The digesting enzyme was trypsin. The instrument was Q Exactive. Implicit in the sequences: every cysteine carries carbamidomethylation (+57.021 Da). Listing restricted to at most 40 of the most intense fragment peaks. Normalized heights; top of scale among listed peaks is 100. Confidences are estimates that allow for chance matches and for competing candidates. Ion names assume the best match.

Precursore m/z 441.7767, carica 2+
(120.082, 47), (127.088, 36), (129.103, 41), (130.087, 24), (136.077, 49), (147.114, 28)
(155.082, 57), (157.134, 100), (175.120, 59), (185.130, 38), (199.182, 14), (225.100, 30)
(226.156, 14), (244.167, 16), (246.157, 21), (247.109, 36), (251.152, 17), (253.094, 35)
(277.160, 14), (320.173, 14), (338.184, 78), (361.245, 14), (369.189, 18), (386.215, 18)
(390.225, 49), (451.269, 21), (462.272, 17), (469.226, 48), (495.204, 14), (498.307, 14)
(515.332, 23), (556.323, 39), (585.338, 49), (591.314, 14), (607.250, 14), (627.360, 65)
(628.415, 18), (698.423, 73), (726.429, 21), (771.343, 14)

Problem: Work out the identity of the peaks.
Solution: 147.11 [y1 +K] | 361.25 [y3 +LT] | 498.31 [y4 +H] | 585.34 [y5 +S] | 698.42 [y6 +L] | 185.13 [b2 +AL] | 129.10 [y1-H2O] | 130.09 [y1-NH3] | 157.13 [a2] | 320.17 [internal LSH-H2O] | 338.18 [internal LSH] | 451.27 [internal LLSH]

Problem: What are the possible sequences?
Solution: ALLSHLTK
Est. probability: 99%

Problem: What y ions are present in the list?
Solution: y1, y3, y4, y5 and y6.

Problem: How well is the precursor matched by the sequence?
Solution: The m/z should be 441.7740 in theory, so the error is +6.1 ppm.

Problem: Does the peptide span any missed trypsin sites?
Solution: Missed sites: 0.